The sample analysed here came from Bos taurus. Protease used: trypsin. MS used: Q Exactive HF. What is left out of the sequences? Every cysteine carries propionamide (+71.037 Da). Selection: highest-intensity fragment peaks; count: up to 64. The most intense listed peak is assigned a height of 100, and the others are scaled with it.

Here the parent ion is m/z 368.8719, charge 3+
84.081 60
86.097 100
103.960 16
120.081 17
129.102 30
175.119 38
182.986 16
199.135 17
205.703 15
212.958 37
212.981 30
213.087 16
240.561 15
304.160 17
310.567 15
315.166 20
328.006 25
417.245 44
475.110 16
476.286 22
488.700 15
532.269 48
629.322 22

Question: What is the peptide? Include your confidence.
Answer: KFSIPDLER (firm)

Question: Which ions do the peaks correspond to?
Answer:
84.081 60 Imm-K-NH3
86.097 100 Imm-L/I
103.960 16 ?
120.081 17 Imm-F
129.102 30 ?
175.119 38 y1
182.986 16 ?
199.135 17 ?
205.703 15 ?
212.958 37 ?
212.981 30 ?
213.087 16 internal-PD
240.561 15 ?
304.160 17 y2
310.567 15 ?
315.166 20 y5(2+)
328.006 25 ?
417.245 44 y3
475.110 16 ?
476.286 22 b4
488.700 15 ?
532.269 48 y4
629.322 22 y5

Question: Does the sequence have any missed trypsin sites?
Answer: After K1; 1 in total.

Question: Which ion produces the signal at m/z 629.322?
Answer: At m/z 629.322 the ion is y5, which denotes the last 5 residues (PDLER), charge 1+.